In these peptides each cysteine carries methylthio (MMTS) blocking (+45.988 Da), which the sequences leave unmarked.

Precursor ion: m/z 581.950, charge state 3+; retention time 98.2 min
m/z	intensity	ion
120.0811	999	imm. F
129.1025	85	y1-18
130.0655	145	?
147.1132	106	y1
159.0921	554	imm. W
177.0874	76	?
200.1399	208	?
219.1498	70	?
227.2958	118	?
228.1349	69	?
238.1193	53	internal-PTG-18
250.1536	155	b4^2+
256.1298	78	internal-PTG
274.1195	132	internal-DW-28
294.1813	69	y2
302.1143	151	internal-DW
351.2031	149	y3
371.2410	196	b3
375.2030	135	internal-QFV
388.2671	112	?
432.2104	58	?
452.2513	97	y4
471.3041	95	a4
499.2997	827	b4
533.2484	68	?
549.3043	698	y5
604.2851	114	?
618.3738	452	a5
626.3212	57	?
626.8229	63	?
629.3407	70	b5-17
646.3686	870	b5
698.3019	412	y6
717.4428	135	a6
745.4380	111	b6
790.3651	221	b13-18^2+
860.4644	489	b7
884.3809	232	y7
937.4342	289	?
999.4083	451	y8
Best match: RTIQFVDWCPTGFK - very strong
Modified residues: only the fixed ones
Molecular formula: C80H118N20O20S2
Explained intensity: 85%
Bond coverage: 11 of 13
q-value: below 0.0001

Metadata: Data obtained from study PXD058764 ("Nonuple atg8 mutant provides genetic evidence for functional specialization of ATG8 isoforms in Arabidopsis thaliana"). Source organism: Arabidopsis thaliana. Seedlings in ½ MS or nitrogen-free ½ MS overnight, 50 µM biotin 1 h; streptavidin pull-down, on-bead trypsin digestion; nanoLC C18 120 min gradient, Orbitrap Exploris 480 DDA with FAIMS (CV −45/−60/−75 V). Sample conditions: strain: Col-0; material: seedlings, 7-day-old; extract: streptavidin pull-down of biotinylated proteins, on-bead trypsin digest. The enzyme used for digestion was trypsin. MS instrument: Orbitrap Exploris 480 | fragmentation: HCD.